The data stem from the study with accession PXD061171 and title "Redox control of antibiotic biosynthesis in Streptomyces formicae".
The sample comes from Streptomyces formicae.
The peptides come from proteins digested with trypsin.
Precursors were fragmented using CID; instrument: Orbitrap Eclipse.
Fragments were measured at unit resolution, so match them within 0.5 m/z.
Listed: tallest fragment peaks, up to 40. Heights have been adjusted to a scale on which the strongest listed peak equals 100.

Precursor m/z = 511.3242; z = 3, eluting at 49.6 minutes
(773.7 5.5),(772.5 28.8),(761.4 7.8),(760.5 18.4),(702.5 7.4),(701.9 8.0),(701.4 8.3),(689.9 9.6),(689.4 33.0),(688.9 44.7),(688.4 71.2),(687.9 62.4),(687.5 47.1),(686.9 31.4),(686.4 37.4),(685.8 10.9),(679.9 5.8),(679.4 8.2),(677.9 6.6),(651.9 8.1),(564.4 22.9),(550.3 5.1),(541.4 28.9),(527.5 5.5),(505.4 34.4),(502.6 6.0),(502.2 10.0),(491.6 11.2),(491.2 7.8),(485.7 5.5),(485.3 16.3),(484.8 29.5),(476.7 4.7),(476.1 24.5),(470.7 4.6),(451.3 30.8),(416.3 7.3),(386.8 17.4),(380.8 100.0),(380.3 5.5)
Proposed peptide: [TMTpro]-RALDAHLK[TMTpro] [0.98]
Modified residues: a TMTpro tag on the N-terminus and a TMTpro tag on K8 | Calculated monoisotopic mass: 1530.9491 Da | Precursor error: +1.1 ppm | Share of listed intensity explained: 41% | Bonds covered: 4 of 7 | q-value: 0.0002 | Protein: Putative restriction endonuclease domain-containing protein (KY5_3333c, A0A291Q9G7) | Observed mass: 1530.951 Da | Order taken from the database: R1-D4
Peak labels:
380.8 b4(2+)
386.8 y4(2+)
416.3 b5(2+)
451.3 y1
484.8 b6(2+)
505.4 parent-18(3+)
541.4 b7(2+)
564.4 y2
701.4 y3
760.5 b4
761.4 b4 M+1
772.5 y4
773.7 y4 M+1